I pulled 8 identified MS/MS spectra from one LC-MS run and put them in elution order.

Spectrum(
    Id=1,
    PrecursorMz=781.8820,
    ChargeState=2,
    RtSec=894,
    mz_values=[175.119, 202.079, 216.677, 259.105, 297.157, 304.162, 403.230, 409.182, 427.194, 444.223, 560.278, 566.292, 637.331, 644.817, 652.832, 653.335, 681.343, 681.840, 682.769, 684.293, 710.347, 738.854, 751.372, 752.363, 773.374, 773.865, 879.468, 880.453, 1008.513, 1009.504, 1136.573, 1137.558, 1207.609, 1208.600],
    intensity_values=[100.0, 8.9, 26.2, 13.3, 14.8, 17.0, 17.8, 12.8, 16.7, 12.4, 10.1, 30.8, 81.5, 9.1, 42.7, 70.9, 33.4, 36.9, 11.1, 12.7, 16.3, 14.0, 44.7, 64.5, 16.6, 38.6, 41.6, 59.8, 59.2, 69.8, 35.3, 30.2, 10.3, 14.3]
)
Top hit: SGGGPAQEKNAYVER
Chance of being right: 0.99
Calculated monoisotopic mass: 1561.7485 Da
Precursor mass error: +0.6 ppm
From protein: Small ribosomal subunit protein uS5 (rpsE, Q0RRQ4)
Fragment annotation:
| m/z | ion |
|---|---|
| 175.119 | y1 |
| 304.162 | y2 |
| 403.230 | y3 |
| 566.292 | y4 |
| 637.331 | y5 |
| 751.372 | y6 |
| 879.468 | y7 |
| 1008.513 | y8 |
| 1136.573 | y9 |
| 1207.609 | y10 |
| 652.832 | y11(2+) |
| 681.343 | y12(2+) |
| 202.079 | b3 |
| 259.105 | b4 |
| 427.194 | b6 |
| 684.293 | b8 |
| 560.278 | y9-NH3(2+) |
| 409.182 | b6-H2O |
| 773.374 | precursor-NH3(2+) |
| 297.157 | PAQ internal |
| 681.840 | y12(2+) iso1 |

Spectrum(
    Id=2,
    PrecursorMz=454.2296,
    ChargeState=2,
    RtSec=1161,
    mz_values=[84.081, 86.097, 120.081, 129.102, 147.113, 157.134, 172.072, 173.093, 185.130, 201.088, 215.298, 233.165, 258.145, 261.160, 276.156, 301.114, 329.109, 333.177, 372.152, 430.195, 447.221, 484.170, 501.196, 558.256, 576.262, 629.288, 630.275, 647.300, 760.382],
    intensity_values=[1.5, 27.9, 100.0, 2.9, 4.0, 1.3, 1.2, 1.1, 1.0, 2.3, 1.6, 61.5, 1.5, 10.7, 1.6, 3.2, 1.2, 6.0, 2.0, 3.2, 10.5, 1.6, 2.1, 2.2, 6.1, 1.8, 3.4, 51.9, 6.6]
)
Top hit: FLAENGEK
Chance of being right: 0.99
Calculated monoisotopic mass: 906.4447 Da
Precursor mass error: -0.1 ppm
From protein: Chaperone protein DnaK (dnaK, Q0RBC4)
Fragment annotation:
| m/z | ion |
|---|---|
| 147.113 | y1 |
| 276.156 | y2 |
| 333.177 | y3 |
| 447.221 | y4 |
| 576.262 | y5 |
| 647.300 | y6 |
| 760.382 | y7 |
| 261.160 | b2 |
| 129.102 | y1-H2O |
| 258.145 | y2-H2O |
| 430.195 | y4-NH3 |
| 629.288 | y6-H2O |
| 630.275 | y6-NH3 |
| 558.256 | b5-NH3 |
| 233.165 | a2 |
| 157.134 | LA-CO internal |
| 172.072 | NG internal |
| 173.093 | AE-CO internal |
| 185.130 | LA internal |
| 201.088 | AE internal |
| 301.114 | ENG internal |
| 372.152 | AENG internal |
| 84.081 | imm K-NH3 |
| 86.097 | imm L/I |
| 120.081 | imm F |

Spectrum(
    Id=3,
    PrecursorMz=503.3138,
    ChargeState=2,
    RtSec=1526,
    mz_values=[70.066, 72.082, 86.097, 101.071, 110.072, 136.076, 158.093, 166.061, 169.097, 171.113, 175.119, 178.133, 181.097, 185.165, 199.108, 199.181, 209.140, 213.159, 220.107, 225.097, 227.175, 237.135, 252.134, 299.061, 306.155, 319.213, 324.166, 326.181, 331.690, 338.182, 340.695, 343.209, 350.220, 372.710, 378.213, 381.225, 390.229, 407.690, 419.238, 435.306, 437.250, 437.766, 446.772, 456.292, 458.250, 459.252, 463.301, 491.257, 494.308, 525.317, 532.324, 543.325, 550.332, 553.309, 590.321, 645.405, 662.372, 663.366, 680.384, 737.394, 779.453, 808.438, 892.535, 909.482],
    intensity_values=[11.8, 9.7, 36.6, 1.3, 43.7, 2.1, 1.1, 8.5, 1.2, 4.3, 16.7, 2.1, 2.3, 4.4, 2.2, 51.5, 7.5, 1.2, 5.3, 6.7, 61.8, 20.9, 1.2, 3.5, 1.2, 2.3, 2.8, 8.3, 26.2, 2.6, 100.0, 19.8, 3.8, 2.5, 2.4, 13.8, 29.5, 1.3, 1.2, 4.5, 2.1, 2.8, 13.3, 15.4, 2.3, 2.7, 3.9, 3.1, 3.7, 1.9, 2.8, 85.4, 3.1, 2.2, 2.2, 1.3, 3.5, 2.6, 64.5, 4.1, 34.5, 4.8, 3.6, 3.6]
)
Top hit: ILVHSLPAR
Chance of being right: 0.99
Calculated monoisotopic mass: 1004.6131 Da
Precursor mass error: -0.1 ppm
From protein: Small ribosomal subunit protein uS4 (rpsD, Q0RRP4)
Fragment annotation:
| m/z | ion |
|---|---|
| 175.119 | y1 |
| 343.209 | y3 |
| 456.292 | y4 |
| 543.325 | y5 |
| 680.384 | y6 |
| 340.695 | y6(2+) |
| 779.453 | y7 |
| 390.229 | y7(2+) |
| 892.535 | y8 |
| 446.772 | y8(2+) |
| 227.175 | b2 |
| 463.301 | b4 |
| 550.332 | b5 |
| 158.093 | y1-NH3 |
| 326.181 | y3-NH3 |
| 525.317 | y5-H2O |
| 662.372 | y6-H2O |
| 331.690 | y6-H2O(2+) |
| 381.225 | y7-H2O(2+) |
| 437.766 | y8-H2O(2+) |
| 532.324 | b5-H2O |
| 645.405 | b6-H2O |
| 199.181 | a2 |
| 435.306 | a4 |
| 494.308 | precursor-H2O(2+) |
| 169.097 | PA internal |
| 185.165 | LV-CO internal |
| 209.140 | VH-CO internal |
| 213.159 | LV internal |
| 225.097 | HS internal |
| 237.135 | VH internal |
| 306.155 | VHS-H2O internal |
| 324.166 | VHS internal |
| 338.182 | HSL internal |
| 350.220 | LVH internal |
| 437.250 | LVHS internal |
| 70.066 | imm P |
| 72.082 | imm V |
| 86.097 | imm L/I |
| 110.072 | imm H |

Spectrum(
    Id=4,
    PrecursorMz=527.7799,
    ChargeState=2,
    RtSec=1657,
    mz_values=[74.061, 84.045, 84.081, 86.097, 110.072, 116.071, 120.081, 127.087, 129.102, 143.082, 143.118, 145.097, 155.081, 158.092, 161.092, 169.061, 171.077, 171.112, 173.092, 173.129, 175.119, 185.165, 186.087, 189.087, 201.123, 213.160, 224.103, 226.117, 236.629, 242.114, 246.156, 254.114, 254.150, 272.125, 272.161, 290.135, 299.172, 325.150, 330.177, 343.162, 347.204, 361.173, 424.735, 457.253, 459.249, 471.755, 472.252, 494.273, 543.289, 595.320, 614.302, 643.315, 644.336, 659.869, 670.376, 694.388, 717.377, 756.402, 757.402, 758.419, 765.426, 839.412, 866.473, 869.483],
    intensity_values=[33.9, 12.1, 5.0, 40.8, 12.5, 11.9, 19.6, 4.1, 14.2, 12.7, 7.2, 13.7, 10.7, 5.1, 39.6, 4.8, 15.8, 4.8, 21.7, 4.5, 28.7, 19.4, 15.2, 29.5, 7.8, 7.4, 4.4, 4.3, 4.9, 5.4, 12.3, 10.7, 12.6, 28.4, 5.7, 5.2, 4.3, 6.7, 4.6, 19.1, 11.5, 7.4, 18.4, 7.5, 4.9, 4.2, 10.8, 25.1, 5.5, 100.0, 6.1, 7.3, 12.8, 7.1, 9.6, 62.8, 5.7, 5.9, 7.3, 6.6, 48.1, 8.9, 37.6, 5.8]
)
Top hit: TSTAVTFTAR
Chance of being right: 0.99
Calculated monoisotopic mass: 1053.5455 Da
Precursor mass error: -0.2 ppm
From protein: Aminopeptidase N (FRAAL1858, Q0RPM3)
Fragment annotation:
| m/z | ion |
|---|---|
| 175.119 | y1 |
| 246.156 | y2 |
| 347.204 | y3 |
| 494.273 | y4 |
| 595.320 | y5 |
| 694.388 | y6 |
| 765.426 | y7 |
| 866.473 | y8 |
| 189.087 | b2 |
| 290.135 | b3 |
| 361.173 | b4 |
| 158.092 | y1-NH3 |
| 330.177 | y3-NH3 |
| 424.735 | y8-H2O(2+) |
| 171.077 | b2-H2O |
| 272.125 | b3-H2O |
| 343.162 | b4-H2O |
| 74.061 | a1 |
| 161.092 | a2 |
| 143.118 | AV-CO internal |
| 145.097 | TA-CO internal |
| 155.081 | TA-H2O internal |
| 171.112 | AV internal |
| 173.092 | TA internal |
| 173.129 | VT-CO internal |
| 201.123 | VT internal |
| 254.150 | TAV-H2O internal |
| 272.161 | TAV internal |
| 120.081 | imm F |

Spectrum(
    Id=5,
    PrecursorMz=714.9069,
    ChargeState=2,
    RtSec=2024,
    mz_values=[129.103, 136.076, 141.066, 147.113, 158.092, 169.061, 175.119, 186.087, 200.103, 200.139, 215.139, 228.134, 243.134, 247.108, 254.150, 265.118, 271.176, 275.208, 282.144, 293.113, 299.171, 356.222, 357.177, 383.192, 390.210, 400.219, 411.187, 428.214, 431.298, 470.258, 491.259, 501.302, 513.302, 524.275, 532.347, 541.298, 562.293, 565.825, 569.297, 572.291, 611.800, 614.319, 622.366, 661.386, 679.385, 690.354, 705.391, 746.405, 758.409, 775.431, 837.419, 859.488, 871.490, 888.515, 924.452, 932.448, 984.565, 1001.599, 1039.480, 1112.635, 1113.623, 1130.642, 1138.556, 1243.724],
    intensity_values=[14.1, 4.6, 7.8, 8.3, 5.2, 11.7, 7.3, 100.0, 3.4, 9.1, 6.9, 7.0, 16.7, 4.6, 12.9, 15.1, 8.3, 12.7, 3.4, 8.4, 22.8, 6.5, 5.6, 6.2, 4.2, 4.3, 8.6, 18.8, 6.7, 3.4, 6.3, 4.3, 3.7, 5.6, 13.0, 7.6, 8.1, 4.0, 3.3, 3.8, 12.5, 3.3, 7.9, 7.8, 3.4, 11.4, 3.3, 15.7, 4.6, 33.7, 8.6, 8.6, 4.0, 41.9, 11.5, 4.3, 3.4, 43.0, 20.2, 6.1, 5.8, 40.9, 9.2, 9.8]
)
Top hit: ANIELLNETGVKK
Chance of being right: 0.99
Calculated monoisotopic mass: 1427.7984 Da
Precursor mass error: +0.6 ppm
From protein: 4Fe-4S ferredoxin-type domain-containing protein (FRAAL6636, Q0RBC7)
Fragment annotation:
| m/z | ion |
|---|---|
| 147.113 | y1 |
| 275.208 | y2 |
| 431.298 | y4 |
| 532.347 | y5 |
| 661.386 | y6 |
| 775.431 | y7 |
| 888.515 | y8 |
| 1001.599 | y9 |
| 501.302 | y9(2+) |
| 1130.642 | y10 |
| 565.825 | y10(2+) |
| 1243.724 | y11 |
| 622.366 | y11(2+) |
| 679.385 | y12(2+) |
| 186.087 | b2 |
| 299.171 | b3 |
| 428.214 | b4 |
| 541.298 | b5 |
| 129.103 | y1-H2O |
| 758.409 | y7-NH3 |
| 871.490 | y8-NH3 |
| 984.565 | y9-NH3 |
| 1112.635 | y10-H2O |
| 1113.623 | y10-NH3 |
| 169.061 | b2-NH3 |
| 282.144 | b3-NH3 |
| 411.187 | b4-NH3 |
| 524.275 | b5-NH3 |
| 158.092 | a2 |
| 271.176 | a3 |
| 400.219 | a4 |
| 513.302 | a5 |
| 200.139 | NI-CO internal |
| 215.139 | IE-CO internal |
| 228.134 | NI internal |
| 243.134 | IE internal |
| 357.177 | NIE internal |
| 470.258 | NIEL internal |
Probable second peptide in the scan: EYVDSFQATSAGR [z=2] - y1 175.119, b2 293.113, y4 390.210, y5 491.259, y6 562.293, y7 690.354, y8 837.419, y9 924.452, y10 1039.480, y11 1138.556

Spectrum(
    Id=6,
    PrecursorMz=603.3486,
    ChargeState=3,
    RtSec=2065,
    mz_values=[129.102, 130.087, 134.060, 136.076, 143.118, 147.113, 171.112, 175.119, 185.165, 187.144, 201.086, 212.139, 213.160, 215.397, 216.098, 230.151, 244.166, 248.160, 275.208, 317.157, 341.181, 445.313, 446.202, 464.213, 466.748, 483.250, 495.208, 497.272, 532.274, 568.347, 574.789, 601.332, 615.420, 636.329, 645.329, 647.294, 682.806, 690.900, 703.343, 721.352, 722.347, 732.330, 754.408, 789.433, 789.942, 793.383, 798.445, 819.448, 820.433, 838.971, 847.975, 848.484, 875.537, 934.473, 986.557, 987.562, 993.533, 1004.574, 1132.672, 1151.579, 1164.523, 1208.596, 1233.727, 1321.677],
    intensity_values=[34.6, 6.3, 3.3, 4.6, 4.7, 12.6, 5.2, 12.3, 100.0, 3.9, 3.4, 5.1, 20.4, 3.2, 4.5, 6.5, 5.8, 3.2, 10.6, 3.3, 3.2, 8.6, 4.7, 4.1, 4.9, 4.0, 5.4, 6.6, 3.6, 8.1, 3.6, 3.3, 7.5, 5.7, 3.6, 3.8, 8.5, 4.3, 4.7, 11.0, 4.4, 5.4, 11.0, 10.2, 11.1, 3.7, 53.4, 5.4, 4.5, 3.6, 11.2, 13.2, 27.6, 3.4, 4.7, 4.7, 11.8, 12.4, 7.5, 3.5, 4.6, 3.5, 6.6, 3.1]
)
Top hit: LVGGTFTKEPYGIGIKK
Chance of being right: 0.99
Calculated monoisotopic mass: 1807.0244 Da
Precursor mass error: -0.2 ppm
From protein: Glutamate binding protein of ABC transporter system (FRAAL5714, Q0RDX0)
Fragment annotation:
| m/z | ion |
|---|---|
| 147.113 | y1 |
| 275.208 | y2 |
| 445.313 | y4 |
| 615.420 | y6 |
| 875.537 | y8 |
| 1004.574 | y9 |
| 1132.672 | y10 |
| 1233.727 | y11 |
| 690.900 | y12(2+) |
| 798.445 | y15(2+) |
| 847.975 | y16(2+) |
| 213.160 | b2 |
| 129.102 | y1-H2O |
| 130.087 | y1-NH3 |
| 987.562 | y9-NH3 |
| 789.433 | y15-H2O(2+) |
| 838.971 | y16-H2O(2+) |
| 185.165 | a2 |
| 143.118 | GI-CO internal |
| 171.112 | GI internal |
| 212.139 | TK-H2O internal |
| 216.098 | GGT internal |
| 230.151 | TK internal |
| 601.332 | PYGIGI internal |
| 136.076 | imm Y |
| 848.484 | y16(2+) iso1 |

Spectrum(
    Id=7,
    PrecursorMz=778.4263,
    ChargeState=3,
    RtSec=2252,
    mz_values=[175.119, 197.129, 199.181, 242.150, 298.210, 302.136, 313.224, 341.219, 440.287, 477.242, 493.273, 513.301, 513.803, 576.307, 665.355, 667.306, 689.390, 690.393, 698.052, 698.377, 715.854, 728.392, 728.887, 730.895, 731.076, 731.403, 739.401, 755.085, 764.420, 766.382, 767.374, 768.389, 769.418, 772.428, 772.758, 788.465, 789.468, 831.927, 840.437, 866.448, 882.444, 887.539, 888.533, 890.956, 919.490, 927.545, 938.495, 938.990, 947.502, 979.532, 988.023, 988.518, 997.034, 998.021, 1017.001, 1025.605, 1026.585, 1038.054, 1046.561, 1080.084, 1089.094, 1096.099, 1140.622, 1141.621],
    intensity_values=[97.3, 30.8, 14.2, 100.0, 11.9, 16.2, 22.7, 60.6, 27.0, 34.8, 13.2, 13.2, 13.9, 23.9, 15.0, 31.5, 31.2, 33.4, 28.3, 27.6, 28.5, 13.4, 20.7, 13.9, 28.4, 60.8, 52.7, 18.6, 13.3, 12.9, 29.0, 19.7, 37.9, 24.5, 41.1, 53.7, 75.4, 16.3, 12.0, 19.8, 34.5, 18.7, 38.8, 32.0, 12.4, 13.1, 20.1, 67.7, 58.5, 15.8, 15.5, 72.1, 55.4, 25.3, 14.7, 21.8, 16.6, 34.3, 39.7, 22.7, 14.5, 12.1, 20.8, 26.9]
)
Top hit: AAVVVITSDRGLAGGYSSNALRR
Chance of being right: 0.90
Calculated monoisotopic mass: 2332.2611 Da
Precursor mass error: -1.7 ppm
From protein: ATP synthase gamma chain (atpG, Q0RDB3)
Fragment annotation:
| m/z | ion |
|---|---|
| 175.119 | y1 |
| 739.401 | y14(2+) |
| 840.437 | y16(2+) |
| 890.956 | y17(2+) |
| 947.502 | y18(2+) |
| 997.034 | y19(2+) |
| 1046.561 | y20(2+) |
| 698.052 | y20(3+) |
| 1096.099 | y21(2+) |
| 242.150 | b3 |
| 341.219 | b4 |
| 440.287 | b5 |
| 1080.084 | b22(2+) |
| 730.895 | y14-NH3(2+) |
| 831.927 | y16-NH3(2+) |
| 882.444 | y17-NH3(2+) |
| 938.495 | y18-H2O(2+) |
| 938.990 | y18-NH3(2+) |
| 988.023 | y19-H2O(2+) |
| 988.518 | y19-NH3(2+) |
| 1038.054 | y20-NH3(2+) |
| 313.224 | a4 |
| 772.428 | precursor-H2O(3+) |
| 772.758 | precursor-NH3(3+) |
| 298.210 | VVV internal |
Probable second peptide in the scan: VSDIDHVVLVGGSTR [z=2] - b3 302.136, y5 477.242, y6 576.307, b6 667.306, y7 689.390, y8 788.465

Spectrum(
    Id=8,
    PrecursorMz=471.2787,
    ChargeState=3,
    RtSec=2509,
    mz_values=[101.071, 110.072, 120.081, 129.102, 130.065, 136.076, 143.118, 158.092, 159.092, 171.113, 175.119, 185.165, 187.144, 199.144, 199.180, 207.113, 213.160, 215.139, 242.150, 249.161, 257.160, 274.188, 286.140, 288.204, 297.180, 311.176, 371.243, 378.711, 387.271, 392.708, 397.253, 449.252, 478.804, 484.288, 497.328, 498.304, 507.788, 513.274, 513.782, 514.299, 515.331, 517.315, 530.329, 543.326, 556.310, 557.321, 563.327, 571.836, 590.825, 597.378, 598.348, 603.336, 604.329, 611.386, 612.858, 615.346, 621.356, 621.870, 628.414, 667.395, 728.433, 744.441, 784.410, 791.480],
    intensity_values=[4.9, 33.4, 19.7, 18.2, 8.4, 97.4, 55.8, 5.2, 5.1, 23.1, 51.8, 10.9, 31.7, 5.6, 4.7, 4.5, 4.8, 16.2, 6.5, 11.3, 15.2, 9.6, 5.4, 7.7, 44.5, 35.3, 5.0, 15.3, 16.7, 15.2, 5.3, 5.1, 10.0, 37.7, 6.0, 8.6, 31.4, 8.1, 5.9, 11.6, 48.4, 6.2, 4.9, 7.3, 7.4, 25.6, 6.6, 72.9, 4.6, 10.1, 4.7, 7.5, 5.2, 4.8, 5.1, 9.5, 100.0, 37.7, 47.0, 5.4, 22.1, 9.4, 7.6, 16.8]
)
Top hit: VRLDHYLQLVR
Chance of being right: 0.99
Calculated monoisotopic mass: 1410.8096 Da
Precursor mass error: +3.3 ppm
Fragment annotation:
| m/z | ion |
|---|---|
| 175.119 | y1 |
| 274.188 | y2 |
| 387.271 | y3 |
| 515.331 | y4 |
| 628.414 | y5 |
| 791.480 | y6 |
| 484.288 | b4 |
| 311.176 | b5(2+) |
| 784.410 | b6 |
| 392.708 | b6(2+) |
| 449.252 | b7(2+) |
| 158.092 | y1-NH3 |
| 257.160 | y2-NH3 |
| 498.304 | y4-NH3 |
| 611.386 | y5-NH3 |
| 120.081 | b2-NH3(2+) |
| 603.336 | b5-H2O |
| 185.165 | LV-CO internal |
| 213.160 | LV internal |
| 242.150 | LQ internal |
| 101.071 | imm Q |
| 110.072 | imm H |
| 136.076 | imm Y |

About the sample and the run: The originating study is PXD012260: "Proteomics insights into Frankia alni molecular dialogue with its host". The sample material stems from Frankia alni ACN14a. Conditions of this sample: strain: ACN14a. The digest was prepared with trypsin. Data acquired on Q Exactive.